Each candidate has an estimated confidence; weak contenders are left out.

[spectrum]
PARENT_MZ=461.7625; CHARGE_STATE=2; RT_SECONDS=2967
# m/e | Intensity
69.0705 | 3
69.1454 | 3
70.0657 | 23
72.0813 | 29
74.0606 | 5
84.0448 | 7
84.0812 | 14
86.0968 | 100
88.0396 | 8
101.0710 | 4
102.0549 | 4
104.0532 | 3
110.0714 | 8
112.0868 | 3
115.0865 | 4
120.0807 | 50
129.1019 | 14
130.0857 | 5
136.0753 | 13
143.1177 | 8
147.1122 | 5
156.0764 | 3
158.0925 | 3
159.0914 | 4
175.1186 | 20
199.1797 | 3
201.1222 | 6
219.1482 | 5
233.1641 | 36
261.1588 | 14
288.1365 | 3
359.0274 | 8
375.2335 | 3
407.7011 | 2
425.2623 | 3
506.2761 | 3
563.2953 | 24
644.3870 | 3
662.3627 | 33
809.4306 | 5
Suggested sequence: LFVGMLSR [0.99]
PTMs: none
Chemical formula: C42H71N11O10S
Precursor error: -0.2 ppm
Cleavages seen: 6 of 7
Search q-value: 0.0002
Order not shown by the fragments: L6-S7
Fragment assignments: 72.08 immonium V | 86.10 immonium L/I | 104.05 immonium M | 112.09 immonium R-NH3 | 120.08 immonium F | 158.09 y1-NH3 | 175.12 y1 | 201.12 internal-LS | 233.16 a2 | 261.16 b2 | 288.14 internal-VGM | 375.23 y3 | 506.28 y4 | 563.30 y5 | 662.36 y6 | 809.43 y7

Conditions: The sample was sourced from Phaeodactylum tricornutum. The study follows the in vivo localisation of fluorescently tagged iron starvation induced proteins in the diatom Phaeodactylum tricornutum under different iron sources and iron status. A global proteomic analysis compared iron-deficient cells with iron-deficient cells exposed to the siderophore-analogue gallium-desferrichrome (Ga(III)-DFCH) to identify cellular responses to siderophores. Experimental condition: material: cells. The digesting enzyme was trypsin. Data acquired on Q Exactive Plus.